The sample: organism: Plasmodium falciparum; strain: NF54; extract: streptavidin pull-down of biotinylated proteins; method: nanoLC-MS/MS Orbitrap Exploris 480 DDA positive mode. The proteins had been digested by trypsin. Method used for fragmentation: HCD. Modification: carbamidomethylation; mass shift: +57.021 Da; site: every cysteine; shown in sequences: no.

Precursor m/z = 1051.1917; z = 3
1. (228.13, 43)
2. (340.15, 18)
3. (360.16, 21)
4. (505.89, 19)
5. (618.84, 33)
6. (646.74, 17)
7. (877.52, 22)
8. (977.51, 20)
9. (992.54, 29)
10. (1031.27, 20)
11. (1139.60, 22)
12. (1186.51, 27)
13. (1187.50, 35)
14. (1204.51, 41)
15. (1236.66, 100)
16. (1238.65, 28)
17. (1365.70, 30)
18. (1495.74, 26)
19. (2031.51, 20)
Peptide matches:
- EDIFNENENVILNIEEPFDINNYIIK | about even
Measured neutral mass: 3150.553 Da
Peak annotations:
y10	1236.66
LN internal	228.13
b10	1204.51
b10-NH3	1187.50
y10^2	618.84
y11	1365.70
y8	992.54
b10-H2O	1186.51
y7	877.52
y9	1139.60
b3-H2O	340.15